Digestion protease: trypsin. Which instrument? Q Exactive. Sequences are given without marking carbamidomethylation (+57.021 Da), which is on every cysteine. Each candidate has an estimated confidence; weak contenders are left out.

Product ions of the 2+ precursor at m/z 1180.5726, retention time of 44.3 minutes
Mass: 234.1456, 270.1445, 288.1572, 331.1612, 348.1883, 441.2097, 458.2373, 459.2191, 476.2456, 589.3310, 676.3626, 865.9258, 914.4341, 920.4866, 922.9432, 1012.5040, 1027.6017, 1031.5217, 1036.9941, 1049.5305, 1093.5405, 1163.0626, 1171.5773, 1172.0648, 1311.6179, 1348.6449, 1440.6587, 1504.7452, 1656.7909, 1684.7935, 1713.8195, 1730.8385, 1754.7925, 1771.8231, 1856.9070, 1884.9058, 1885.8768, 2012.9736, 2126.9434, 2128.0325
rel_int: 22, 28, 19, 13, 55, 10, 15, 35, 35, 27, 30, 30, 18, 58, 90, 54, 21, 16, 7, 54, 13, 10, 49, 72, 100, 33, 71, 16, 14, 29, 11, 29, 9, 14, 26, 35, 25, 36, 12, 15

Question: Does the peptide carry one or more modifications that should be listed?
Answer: None.

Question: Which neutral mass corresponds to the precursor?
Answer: That works out to 2359.131 Da: (m/z − 1.00728) × 2.

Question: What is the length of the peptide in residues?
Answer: A total of 21 residues.

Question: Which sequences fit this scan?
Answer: SSLLDNPERPSDEPFSLQNSK
How sure: secure, 99%

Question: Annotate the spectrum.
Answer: 234.15 is y2 | 270.14 is b3-H2O | 288.16 is b3 | 331.16 is y3-NH3 | 348.19 is y3 | 458.24 is y4-H2O | 459.22 is y4-NH3 | 476.25 is y4 | 589.33 is y5 | 676.36 is y6 | 865.93 is y15++ | 914.43 is y16-NH3++ | 920.49 is y8 | 922.94 is y16++ | 1012.50 is b9 | 1031.52 is y9-H2O | 1036.99 is y18++ | 1049.53 is y9 | 1093.54 is y19++ | 1171.58 is prec-H2O++ | 1172.06 is prec-NH3++ | 1311.62 is b12 | 1348.64 is y12 | 1440.66 is b13 | 1504.75 is y13 | 1656.79 is a15 | 1684.79 is b15 | 1713.82 is y15-NH3 | 1730.84 is y15 | 1754.79 is b16-NH3 | 1771.82 is b16 | 1856.91 is a17 | 1884.91 is b17 | 2012.97 is b18